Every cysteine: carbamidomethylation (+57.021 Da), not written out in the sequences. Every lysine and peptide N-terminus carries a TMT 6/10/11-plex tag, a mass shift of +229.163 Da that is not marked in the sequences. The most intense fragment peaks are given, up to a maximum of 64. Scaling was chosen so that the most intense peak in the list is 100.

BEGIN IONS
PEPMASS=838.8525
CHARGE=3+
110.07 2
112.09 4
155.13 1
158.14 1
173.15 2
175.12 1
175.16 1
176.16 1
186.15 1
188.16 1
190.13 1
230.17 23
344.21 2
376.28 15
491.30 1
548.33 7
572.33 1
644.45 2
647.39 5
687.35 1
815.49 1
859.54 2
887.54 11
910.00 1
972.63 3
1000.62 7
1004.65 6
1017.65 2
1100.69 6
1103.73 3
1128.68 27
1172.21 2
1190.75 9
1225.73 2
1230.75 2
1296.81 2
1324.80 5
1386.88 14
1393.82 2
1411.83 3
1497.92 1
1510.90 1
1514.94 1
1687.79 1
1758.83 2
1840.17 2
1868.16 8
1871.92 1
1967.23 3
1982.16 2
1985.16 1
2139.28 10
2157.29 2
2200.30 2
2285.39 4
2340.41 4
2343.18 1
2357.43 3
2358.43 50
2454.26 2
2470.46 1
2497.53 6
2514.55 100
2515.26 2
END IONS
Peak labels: y1 +K at 376.28; y2 +D at 491.30; y3 +G at 548.33; y4 +V at 647.39; y5 +K at 1004.65; y6 +V at 1103.73; y7 +S at 1190.75; y9 +PV at 1386.88; y10 +Q at 1514.94; b2 +GK at 644.45; b5 +GGE at 887.54; b6 +I at 1000.62; b7 +Q at 1128.68; b8 +P at 1225.73; b9 +V at 1324.80; b10 +S at 1411.83; b11 +V at 1510.90; b12 +K at 1868.16; b13 +V at 1967.23; b15 +GD at 2139.28; y10-NH3 at 1497.92; b10-H2O at 1393.82; a5 at 859.54; a6 at 972.63; a7 at 1100.69; a9 at 1296.81; a12 at 1840.17; precursor at 2514.55; cleaved tag at 230.17
Likeliest peptide: GKGGEIQPVSVKVGDK
Posterior probability: 0.99
Alternative assignments: none found
Chemical formula: C101[13C]16H200N24[15N]4O31
Monoisotopic mass: 2513.5352 Da
Protein's organism: Homo sapiens

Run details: The sample was obtained from Homo sapiens. Conditions of this sample: strain: iPSC line with NKX2-1 GFP and SFTPC tdTomato reporters; material: iPSC-derived alveolar epithelial type 2 cells; genotype: doxycycline-inducible KRAS G12D in AAVS1; extract: whole proteome; tmt mix: doxycycline vs vehicle. Enzyme used for proteolysis: trypsin. The instrument in this experiment was Q Exactive HF-X. Where isotope peaks gave a fragment's charge, it was converted to its singly charged m/z.